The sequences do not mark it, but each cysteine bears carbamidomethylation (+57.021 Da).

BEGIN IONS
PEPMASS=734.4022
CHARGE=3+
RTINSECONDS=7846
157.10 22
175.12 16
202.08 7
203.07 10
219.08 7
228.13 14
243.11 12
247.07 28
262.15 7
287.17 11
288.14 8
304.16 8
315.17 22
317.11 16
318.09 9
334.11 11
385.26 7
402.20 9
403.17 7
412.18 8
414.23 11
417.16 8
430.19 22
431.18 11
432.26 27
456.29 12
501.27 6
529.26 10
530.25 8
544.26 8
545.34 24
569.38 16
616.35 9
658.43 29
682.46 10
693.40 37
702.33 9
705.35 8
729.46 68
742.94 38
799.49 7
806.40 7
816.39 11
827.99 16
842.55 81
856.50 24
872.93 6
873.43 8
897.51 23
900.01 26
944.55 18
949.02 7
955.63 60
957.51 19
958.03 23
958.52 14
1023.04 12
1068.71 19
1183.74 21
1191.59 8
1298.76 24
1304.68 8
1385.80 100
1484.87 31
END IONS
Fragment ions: y1 +R at 175.12, y2 +E at 304.16, y3 +K at 432.26, y4 +I at 545.34, y5 +L at 658.43, y6 +A at 729.46, y7 +I at 842.55, y8 +I at 955.63, y9 +I at 1068.71, y10 +D at 1183.74, y11 +D at 1298.76, y12 +S at 1385.80, y12++ at 693.40, y13 +V at 1484.87, y13++ at 742.94, y15++ +GL at 827.99, y16++ +G at 856.50, y17++ +S at 900.01, y19++ +MD at 1023.04, b2 +GV at 157.10, b3 +M at 288.14, b9 at 816.39, y18-NH3++ at 949.02, int. SGG at 202.08, int. DS at 203.07, int. MD-CO at 219.08, int. GGL at 228.13, int. MD at 247.07, int. SGGL at 315.17, int. DSGG at 317.11, int. SDD at 318.09, int. MDS at 334.11, int. VSDD at 417.16, int. SDDI at 431.18
Leading candidate: GVMDSGGLVSDDIIIALIKER (99%)
Modifications: none
Calculated monoisotopic mass: 2200.1773 Da
Backbone bonds with an ion: 18 of 20
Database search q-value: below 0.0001
Organism: Pseudomonas aeruginosa
Observed mass: 2200.185 Da

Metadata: The sample was sourced from Pseudomonas aeruginosa PAO1. Sample details: strain: PAO1; material: cell lysate; medium: iron-starvation medium. Digestion: trypsin. Spectra were acquired on Q Exactive.